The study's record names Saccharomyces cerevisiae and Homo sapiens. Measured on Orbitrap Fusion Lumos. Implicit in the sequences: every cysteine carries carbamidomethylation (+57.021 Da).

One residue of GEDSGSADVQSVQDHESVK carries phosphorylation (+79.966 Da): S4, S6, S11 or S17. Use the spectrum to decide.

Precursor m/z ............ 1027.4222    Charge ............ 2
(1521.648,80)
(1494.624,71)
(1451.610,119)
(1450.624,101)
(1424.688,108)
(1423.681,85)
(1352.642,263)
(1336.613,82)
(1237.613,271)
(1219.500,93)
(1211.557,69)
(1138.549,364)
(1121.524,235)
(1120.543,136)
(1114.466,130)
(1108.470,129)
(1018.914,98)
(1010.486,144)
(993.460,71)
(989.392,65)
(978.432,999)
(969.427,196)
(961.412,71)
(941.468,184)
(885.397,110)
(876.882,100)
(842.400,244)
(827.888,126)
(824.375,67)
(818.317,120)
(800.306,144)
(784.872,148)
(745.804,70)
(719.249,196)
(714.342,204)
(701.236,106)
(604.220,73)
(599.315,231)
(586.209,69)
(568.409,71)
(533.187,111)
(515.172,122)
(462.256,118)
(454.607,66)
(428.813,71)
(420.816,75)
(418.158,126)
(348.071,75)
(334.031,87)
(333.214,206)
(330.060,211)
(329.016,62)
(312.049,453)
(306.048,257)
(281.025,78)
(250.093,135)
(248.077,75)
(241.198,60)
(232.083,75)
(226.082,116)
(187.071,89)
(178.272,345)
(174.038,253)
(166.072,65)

Site = S11; peptide = GEDSGSADVQS[Phospho]VQDHESVK. Looking at b8 at 719.249, b9 at 818.317 and y9 at 1108.470, the match is with S11, not with S6. The evidence from y3 at 333.214, y5 at 599.315 and y7 at 842.400 fits S11 and not S17. b8 at 719.249, b9 at 818.317 and y9 at 1108.470 can be matched with the modification on S11, but not with it on S4.

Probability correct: 0.99
Interpreted peaks: {"b2": 187.071, "y3": 333.214, "y4": 462.256, "b6-H2O": 515.172, "b6": 533.187, "b7-H2O": 586.209, "y5": 599.315, "b7": 604.220, "b8-H2O": 701.236, "y6": 714.342, "b8": 719.249, "b9-H2O": 800.306, "b9": 818.317, "y16-H3PO4++": 827.888, "y7": 842.400, "y16++": 876.882, "y17-H3PO4++": 885.397, "y8": 941.468, "precursor-H3PO4++": 978.432, "y9-H3PO4": 1010.486, "precursor-NH3++": 1018.914, "y9": 1108.470, "b12-H3PO4": 1114.466, "y10-H3PO4": 1138.549, "y10-NH3": 1219.500, "y11-H3PO4": 1237.613, "y12-H3PO4": 1352.642, "y13-H3PO4": 1423.681, "y13-H3PO4 iso1": 1424.688, "y12": 1450.624, "y12 iso1": 1451.610, "b15-H3PO4": 1494.624, "y13": 1521.648}